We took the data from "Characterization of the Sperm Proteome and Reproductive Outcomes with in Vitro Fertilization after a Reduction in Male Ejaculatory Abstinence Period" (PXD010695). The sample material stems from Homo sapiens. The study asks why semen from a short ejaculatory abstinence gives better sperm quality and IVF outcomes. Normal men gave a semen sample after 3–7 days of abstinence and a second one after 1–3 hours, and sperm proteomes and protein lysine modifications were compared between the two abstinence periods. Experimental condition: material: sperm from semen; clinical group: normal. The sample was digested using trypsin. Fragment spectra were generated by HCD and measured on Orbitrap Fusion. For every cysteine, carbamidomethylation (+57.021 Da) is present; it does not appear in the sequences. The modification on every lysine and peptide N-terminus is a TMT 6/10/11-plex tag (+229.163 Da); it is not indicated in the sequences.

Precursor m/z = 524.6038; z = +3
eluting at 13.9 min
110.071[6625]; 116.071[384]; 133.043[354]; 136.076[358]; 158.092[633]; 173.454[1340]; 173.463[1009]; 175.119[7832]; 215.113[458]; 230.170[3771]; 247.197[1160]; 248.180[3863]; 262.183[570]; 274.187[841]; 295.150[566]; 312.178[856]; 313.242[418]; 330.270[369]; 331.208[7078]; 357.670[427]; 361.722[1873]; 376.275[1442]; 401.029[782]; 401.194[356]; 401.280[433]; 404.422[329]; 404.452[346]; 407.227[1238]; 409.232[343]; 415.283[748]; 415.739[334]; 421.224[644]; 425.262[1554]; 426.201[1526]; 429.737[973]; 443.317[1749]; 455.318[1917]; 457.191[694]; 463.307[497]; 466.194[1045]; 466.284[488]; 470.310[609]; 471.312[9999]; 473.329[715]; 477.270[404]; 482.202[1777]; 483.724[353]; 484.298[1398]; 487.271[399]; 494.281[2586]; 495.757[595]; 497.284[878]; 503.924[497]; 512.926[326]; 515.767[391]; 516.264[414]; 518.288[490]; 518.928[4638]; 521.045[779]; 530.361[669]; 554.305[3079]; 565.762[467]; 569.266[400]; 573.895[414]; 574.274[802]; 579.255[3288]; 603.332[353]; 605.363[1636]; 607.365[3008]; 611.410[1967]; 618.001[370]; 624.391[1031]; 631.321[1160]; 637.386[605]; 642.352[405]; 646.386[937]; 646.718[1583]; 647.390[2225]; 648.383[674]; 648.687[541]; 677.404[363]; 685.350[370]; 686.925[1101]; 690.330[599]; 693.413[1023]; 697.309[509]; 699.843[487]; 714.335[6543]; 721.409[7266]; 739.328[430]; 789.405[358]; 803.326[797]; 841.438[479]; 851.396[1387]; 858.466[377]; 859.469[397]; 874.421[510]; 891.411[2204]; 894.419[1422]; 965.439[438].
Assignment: TYLNHCELHR
Probability correct: 99%
Modifications: only the fixed ones
Chemical formula: C65[13C]4H107N20[15N]O19S
Mass error: +1.2 ppm
Explained intensity: 43%
Bond coverage: 8 of 9
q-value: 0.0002
Species: Homo sapiens
Precursor neutral mass: 1570.790 Da
Residues whose order the peaks leave open: T1-Y2
Marked peaks: y1 175.119; y2 312.178; y3 425.262; y4 554.305; y5 714.335; y5^2 357.670; y6 851.396; y6^2 426.201; y7 965.439; b2 494.281; b3 607.365; b4 721.409; b5 858.466; b5^2 429.737; b7^2 574.274; y1-17 158.092; y2-17 295.150; y5-17 697.309; b5-17 841.438; b5-17^2 421.224; b7-17^2 565.762; a2 466.284; a4 693.413; precursor-17^3 518.928; immonium H 110.071; immonium C(cam) 133.043; immonium Y 136.076; tag ion 230.170; b5+i 859.469